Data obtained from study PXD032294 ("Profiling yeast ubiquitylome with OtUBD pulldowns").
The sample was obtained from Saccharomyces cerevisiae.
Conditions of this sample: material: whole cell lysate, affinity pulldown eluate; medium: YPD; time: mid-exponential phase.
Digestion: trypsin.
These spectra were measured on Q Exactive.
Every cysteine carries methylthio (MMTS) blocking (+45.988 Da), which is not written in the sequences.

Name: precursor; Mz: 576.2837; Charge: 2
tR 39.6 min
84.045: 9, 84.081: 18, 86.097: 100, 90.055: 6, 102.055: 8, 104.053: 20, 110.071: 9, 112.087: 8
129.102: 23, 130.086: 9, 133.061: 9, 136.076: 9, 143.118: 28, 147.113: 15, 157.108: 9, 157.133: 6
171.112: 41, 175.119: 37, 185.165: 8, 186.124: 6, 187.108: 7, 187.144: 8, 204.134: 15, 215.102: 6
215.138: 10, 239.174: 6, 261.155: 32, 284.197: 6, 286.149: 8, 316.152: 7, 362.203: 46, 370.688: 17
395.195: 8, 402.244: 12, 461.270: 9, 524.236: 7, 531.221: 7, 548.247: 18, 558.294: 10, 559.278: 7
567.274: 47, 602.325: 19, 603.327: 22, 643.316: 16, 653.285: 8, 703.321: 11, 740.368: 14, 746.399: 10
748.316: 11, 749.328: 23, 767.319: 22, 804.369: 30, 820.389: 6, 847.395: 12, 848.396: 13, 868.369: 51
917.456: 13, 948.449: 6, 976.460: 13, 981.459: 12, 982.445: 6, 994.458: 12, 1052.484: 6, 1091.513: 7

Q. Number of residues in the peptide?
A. 10 residues long.

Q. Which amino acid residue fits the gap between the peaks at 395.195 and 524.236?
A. Taking the difference yields 129.041, in agreement with glutamate (E), residue mass 129.043.

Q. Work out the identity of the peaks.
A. 147.11 [y1], 395.20 [y3], 524.24 [y4], 653.29 [y5], 767.32 [y6], 868.37 [y7], 981.46 [y8], 1052.48 [y9], 171.11 [b2], 284.20 [b3], 129.10 [y1-H2O], 130.09 [y1-NH3], 703.32 [y6-CH4SO], 804.37 [y7-CH4SO], 917.46 [y8-CH4SO], 143.12 [a2], 567.27 [precursor-H2O^2], 84.05 [imm. E-H2O], 84.08 [imm. K-NH3], 86.10 [imm. L/I], 102.06 [imm. E], 104.05 [imm. M]

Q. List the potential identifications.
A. VAITNEEM[Oxidation]TK
Estimated probability: 0.99

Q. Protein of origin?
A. Protein SDS24 (SDS24, P38314), residues 227 to 236.

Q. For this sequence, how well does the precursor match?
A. The theoretical value, m/z 576.2843, yields a relative error of -1.0 ppm.

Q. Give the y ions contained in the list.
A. y1, y3, y4, y5, y6, y7, y8 and y9.

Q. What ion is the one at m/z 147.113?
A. Peak m/z 147.113 -> y1: the last residue (K), charge 1+.